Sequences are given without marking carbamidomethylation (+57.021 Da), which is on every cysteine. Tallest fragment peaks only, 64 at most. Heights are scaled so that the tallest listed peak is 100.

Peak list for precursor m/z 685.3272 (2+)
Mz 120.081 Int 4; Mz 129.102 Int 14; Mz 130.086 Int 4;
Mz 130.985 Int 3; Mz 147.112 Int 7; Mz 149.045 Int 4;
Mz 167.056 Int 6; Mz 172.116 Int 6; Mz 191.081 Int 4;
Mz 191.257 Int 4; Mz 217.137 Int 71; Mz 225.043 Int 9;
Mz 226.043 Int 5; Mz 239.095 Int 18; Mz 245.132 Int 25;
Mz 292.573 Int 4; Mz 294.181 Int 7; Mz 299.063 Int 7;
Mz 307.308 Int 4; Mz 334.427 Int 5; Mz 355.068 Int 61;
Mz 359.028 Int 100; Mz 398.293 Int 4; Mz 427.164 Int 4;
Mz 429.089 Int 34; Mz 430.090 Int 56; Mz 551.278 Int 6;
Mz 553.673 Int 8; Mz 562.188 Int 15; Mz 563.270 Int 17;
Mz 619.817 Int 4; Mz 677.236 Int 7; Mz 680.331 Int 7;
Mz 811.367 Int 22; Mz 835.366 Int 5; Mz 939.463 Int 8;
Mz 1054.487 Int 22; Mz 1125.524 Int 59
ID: MIADKMEEQFK
Chance of being right: 99%
Mods: none; Elemental formula: C59H96N14O19S2; Calculated mass: 1368.6418 Da; Precursor mass error: -1.4 ppm; Matched intensity: 43%; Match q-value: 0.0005; From protein: L-2-hydroxyglutarate dehydrogenase, mitochondrial (LOC113497247, A0A7E5VW01); Location: 438-448; Protein's organism: Trichoplusia ni; Stretches of unproven order: E8-Q9
Fragment assignments: {"a2": 217.137, "y9": 1125.524, "b2": 245.132, "y8": 1054.487, "y6": 811.367, "y9++": 563.270, "y1-H2O": 129.102, "y7": 939.463, "y2": 294.181, "y1": 147.112, "y5": 680.331, "y4": 551.278, "y1-NH3": 130.086, "y10++": 619.817, "immonium F": 120.081}

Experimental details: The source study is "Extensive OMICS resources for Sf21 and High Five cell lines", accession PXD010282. The study covers Spodoptera frugiperda and Trichoplusia ni. Digestion of the proteins employed trypsin. The peak lists were processed by MaxQuant, which moves fragments of known charge to their 1+ m/z.